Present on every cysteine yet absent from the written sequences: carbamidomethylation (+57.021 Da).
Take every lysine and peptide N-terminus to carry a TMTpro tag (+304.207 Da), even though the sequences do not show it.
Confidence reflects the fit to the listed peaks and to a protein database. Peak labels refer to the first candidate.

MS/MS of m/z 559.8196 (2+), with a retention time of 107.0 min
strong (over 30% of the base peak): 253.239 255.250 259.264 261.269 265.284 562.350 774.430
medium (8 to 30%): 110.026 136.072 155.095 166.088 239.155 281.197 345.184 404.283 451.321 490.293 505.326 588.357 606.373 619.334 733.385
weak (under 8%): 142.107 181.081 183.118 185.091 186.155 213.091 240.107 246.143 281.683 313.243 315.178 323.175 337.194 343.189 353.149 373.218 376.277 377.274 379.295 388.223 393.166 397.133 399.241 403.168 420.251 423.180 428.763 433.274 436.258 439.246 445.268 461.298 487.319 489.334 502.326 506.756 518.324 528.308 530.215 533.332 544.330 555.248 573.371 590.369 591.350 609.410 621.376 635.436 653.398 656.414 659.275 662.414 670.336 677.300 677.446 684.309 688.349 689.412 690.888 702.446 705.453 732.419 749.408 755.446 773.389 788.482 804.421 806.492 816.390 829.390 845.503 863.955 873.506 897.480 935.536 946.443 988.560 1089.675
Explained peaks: y2 +NL = 246.14, b1 +V = 404.28, b2 +T = 505.33, b3 +G = 562.35, b5 +PD = 774.43, b6 +V = 873.51, b2-H2O = 487.32, a6 = 845.50
Proposed sequence: VTGPDVNL (very likely, 95%)
Chemical formula: C43[13C]7H84N10[15N]2O16
Share of listed intensity explained: 18%
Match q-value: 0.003
Neutral mass: 1117.625 Da
Residues whose order the peaks leave open: P4-D5, N7-L8

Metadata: The sample analysed here came from Cricetulus griseus. Recorded for this sample: run type: fraction series; strain: CHO-K1 GS; material: cells; extract: tryptic peptides, high pH reversed-phase fraction; fraction: fraction 2. Peptides were generated by digestion with trypsin. Recorded on timsTOF Pro.